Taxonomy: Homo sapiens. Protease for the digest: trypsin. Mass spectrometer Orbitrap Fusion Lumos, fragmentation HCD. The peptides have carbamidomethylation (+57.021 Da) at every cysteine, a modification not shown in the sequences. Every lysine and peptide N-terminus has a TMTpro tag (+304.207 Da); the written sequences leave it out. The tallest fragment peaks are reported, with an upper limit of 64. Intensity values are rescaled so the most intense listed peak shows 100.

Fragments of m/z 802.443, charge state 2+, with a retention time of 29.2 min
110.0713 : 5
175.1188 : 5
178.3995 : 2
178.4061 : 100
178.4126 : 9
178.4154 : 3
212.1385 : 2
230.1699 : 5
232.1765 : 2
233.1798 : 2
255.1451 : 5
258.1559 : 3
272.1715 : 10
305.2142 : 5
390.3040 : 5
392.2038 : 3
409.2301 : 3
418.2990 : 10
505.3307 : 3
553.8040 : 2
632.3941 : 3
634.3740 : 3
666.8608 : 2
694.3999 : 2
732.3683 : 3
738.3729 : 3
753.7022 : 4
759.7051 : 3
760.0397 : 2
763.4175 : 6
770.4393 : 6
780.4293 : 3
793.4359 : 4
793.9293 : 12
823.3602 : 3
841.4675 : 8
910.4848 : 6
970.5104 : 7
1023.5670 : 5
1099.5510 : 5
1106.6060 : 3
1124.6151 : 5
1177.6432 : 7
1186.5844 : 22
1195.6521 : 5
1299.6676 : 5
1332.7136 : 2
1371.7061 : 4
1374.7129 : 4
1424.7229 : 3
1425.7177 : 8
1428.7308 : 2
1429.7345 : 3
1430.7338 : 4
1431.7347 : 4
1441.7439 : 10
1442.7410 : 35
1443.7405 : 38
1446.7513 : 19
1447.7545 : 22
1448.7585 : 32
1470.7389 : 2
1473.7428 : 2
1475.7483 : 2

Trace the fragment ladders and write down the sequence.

With m/z 802.443 and charge 2+, the precursor has a neutral mass of 1602.871 Da.

For the y series, read from the C-terminus and start from water plus a proton (19.018):
y1 175.1188: +156.1010 = R
y2 272.1715: +97.0527 = P
y3 409.2301: +137.0586 = H
y? 694.3999: +285.1698 = a gap of unknown composition
y? 841.4675: +147.0676 = F
y? 970.5104: +129.0429 = E
y? 1099.5510: +129.0406 = E
y? 1186.5844: +87.0334 = S
Last y ion to whole peptide (MH+): 417.29 = L/I with the terminal +304.21

b series, N-terminal residue first, counted from a proton (1.007):
b1 418.2990: +417.2917 = L/I with the terminal +304.21
b2 505.3307: +87.0317 = S
b3 634.3740: +129.0433 = E
b4 763.4175: +129.0435 = E
b5 910.4848: +147.0673 = F
b6 1023.5670: +113.0822 = L/I
b7 1124.6151: +101.0481 = T
b8 1195.6521: +71.0370 = A
b9 1332.7136: +137.0615 = H
Spacing between the final b ion and MH+ minus water: 253.15 = possibly P + R (order not shown)

Match = LSEEFLTAHPR, mass (calc.) = 1602.869 Da. These steps cannot tell L from I.

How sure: 99%
Annotated peaks:
* 110.0713 = imm. H
* 175.1188 = y1
* 255.1451 = y2-NH3
* 272.1715 = y2
* 305.2142 = cleaved tag
* 390.3040 = a1
* 392.2038 = y3-NH3
* 409.2301 = y3
* 418.2990 = b1
* 505.3307 = b2
* 634.3740 = b3
* 666.8608 = b9++
* 694.3999 = y6
* 763.4175 = b4
* 793.4359 = precursor-H2O++
* 793.9293 = precursor-NH3++
* 841.4675 = y7
* 910.4848 = b5
* 970.5104 = y8
* 1023.5670 = b6
* 1099.5510 = y9
* 1106.6060 = b7-H2O
* 1124.6151 = b7
* 1177.6432 = b8-H2O
* 1186.5844 = y10
* 1195.6521 = b8
* 1332.7136 = b9